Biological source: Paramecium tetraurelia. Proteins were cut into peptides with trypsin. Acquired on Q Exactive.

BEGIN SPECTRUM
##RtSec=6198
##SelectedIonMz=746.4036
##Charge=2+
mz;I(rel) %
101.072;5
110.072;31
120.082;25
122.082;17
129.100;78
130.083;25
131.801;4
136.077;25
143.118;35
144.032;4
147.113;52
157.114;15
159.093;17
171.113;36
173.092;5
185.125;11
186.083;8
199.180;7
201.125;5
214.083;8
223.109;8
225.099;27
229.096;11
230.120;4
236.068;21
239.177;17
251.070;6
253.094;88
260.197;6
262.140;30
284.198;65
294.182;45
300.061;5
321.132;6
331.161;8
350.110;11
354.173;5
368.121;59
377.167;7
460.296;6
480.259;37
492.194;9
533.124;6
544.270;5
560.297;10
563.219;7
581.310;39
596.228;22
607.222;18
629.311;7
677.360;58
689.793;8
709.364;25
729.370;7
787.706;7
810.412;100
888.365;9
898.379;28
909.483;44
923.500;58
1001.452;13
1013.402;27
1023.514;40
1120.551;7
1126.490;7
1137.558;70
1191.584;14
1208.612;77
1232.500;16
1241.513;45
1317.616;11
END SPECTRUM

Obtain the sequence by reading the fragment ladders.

Taking the precursor at m/z 746.4036 with its charge of 2+, we get a neutral mass of 1490.793 Da.

y-ion series, C-terminus onward, starting at 19.018 (water plus a proton):
y1 147.113: +128.095 = K
y2 294.182: +147.069 = F
y3 480.259: +186.077 = W
y4 581.310: +101.051 = T
y5 709.364: +128.054 = Q
y6 810.412: +101.048 = T
y7 909.483: +99.071 = V
y8 1023.514: +114.031 = N
y9 1137.558: +114.044 = N
y10 1208.612: +71.054 = A
MH+ exceeds the last y ion by 283.19, corresponding to an unread stretch

b ladder as read from the N-terminus, with a proton (1.007) as the base:
b2 171.113: +170.106 = a gap (could be A + V, or G + L/I, in either order)
b3 284.198: +113.085 = L/I

What the steps support is [gap 170.106]LANNVTQTWFK; they leave the rest open. L stands for leucine or isoleucine, which have the same mass.

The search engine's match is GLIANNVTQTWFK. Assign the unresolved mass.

GL weighs 170.106, for the gap of 170.106.
Whole peptide: calculated 1490.788 Da, measured 1490.793.

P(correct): 99%
Assigned peaks: [(810.412, "y6+"), (1208.612, "y10+"), (1137.558, "y9+"), (284.198, "b3+"), (147.113, "y1+"), (294.182, "y2+"), (909.483, "y7+"), (1023.514, "y8+"), (581.310, "y4+"), (480.259, "y3+"), (171.113, "b2+"), (143.118, "a2+"), (120.082, "immonium F"), (709.364, "y5+"), (159.093, "immonium W"), (1191.584, "y10-NH3+"), (229.096, "internal NN"), (331.161, "internal TQT"), (1120.551, "y9-NH3+"), (101.072, "immonium Q"), (201.125, "internal VT")]